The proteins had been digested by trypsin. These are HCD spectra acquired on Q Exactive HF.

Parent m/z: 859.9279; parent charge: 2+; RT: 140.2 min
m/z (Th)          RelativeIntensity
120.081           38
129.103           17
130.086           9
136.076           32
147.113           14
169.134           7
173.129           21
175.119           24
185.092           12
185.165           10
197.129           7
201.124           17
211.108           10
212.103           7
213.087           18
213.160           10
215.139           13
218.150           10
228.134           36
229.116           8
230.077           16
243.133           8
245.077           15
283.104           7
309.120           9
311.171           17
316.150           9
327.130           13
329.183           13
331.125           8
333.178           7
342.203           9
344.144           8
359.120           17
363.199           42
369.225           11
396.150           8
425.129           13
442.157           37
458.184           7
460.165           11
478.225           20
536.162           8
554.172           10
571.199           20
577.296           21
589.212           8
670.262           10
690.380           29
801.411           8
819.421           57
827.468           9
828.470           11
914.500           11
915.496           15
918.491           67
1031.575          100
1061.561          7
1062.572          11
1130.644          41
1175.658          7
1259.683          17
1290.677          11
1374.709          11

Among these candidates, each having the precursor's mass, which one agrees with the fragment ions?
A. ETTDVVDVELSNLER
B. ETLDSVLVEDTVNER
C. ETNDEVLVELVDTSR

Best fit: C
Match counts for b and y ions: 1 for A, 1 for B and 13 for C.

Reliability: secure, 99%
Ion assignments:
* 175.119 = y1
* 363.199 = y3
* 478.225 = y4
* 577.296 = y5
* 690.380 = y6
* 819.421 = y7
* 918.491 = y8
* 1031.575 = y9
* 1130.644 = y10
* 1259.683 = y11
* 1374.709 = y12
* 460.165 = b4
* 589.212 = b5
* 801.411 = y7-18
* 213.087 = b2-18
* 327.130 = b3-18
* 442.157 = b4-18
* 571.199 = b5-18
* 185.165 = internal-VL-28
* 213.160 = internal-VL
* 215.139 = internal-EL-28
* 230.077 = internal-ND
* 243.133 = internal-EL
* 245.077 = internal-DE
* 316.150 = internal-VDT
* 331.125 = internal-TND
* 342.203 = internal-EVL
* 344.144 = internal-DEV
* 359.120 = internal-NDE